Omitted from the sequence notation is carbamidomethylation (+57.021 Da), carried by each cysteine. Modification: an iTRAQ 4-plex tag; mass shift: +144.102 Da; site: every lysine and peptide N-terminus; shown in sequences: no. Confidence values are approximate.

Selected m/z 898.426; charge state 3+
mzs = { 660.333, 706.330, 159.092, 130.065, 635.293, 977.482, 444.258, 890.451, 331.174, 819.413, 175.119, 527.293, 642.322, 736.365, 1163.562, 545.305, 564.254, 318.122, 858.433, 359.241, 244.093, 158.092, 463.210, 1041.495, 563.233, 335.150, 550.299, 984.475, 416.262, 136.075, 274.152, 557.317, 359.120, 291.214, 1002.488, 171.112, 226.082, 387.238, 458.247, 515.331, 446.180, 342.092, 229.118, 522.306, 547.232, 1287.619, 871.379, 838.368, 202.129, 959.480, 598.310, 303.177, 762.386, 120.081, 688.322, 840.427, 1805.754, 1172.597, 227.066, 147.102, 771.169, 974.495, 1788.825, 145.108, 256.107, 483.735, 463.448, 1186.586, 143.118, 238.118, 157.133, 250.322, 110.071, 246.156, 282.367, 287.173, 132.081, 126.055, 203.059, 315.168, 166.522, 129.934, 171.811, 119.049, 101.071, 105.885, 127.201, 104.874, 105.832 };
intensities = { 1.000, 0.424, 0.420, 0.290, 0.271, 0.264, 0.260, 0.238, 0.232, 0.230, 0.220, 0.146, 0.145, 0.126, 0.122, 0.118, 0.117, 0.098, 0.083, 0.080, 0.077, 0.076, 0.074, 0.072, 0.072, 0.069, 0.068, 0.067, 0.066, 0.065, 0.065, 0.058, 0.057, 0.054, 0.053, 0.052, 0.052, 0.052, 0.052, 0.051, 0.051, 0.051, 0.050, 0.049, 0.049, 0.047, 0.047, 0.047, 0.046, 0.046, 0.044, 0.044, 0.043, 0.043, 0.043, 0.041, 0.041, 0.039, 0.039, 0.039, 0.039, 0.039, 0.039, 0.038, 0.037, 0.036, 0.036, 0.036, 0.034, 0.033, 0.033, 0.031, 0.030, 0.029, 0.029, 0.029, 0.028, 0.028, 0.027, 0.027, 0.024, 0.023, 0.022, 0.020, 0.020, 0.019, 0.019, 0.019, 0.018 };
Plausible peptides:
  GELTDPTGSGLDQDWSAIAATQCR - 0.99
Monoisotopic mass: 2692.2521 Da; Share of listed intensity explained: 72%; Protein match: Inositol 1,4,5-trisphosphate-gated calcium channel ITPR3 (Itpr3, P70227); Location: 1704-1727; Taxon: Mus musculus; Neutral mass: 2692.256 Da
Fragment annotation: 175.12 [y1], 335.15 [y2], 463.21 [y3], 564.25 [y4], 635.29 [y5], 706.33 [y6], 819.41 [y7], 890.45 [y8], 977.48 [y9], 1163.56 [y10], 202.13 [b1], 331.17 [b2], 444.26 [b3], 545.31 [b4], 660.33 [b5], 858.43 [b7], 1002.49 [b9], 1172.60 [b11], 1287.62 [b12], 158.09 [y1-NH3], 318.12 [y2-NH3], 446.18 [y3-NH3], 547.23 [y4-NH3], 688.32 [y6-H2O], 959.48 [y9-H2O], 527.29 [b4-H2O], 642.32 [b5-H2O], 840.43 [b7-H2O], 984.48 [b9-H2O], 1041.50 [b10-H2O], 303.18 [a2], 416.26 [a3], 974.50 [a9], 143.12 [int GL-CO], 171.11 [int GL], 229.12 [int LD], 244.09 [int DQ], 315.17 [int GSGL], 359.12 [int DQD], 101.07 [Q immonium], 159.09 [W immonium], 145.11 [intact tag]

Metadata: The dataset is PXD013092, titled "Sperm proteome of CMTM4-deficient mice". Taxonomy: Mus musculus. Experimental condition: material: sperm; itraq mix: Cmtm4 knockout and wild type. Digestion protease: trypsin. Instrument = Q Exactive.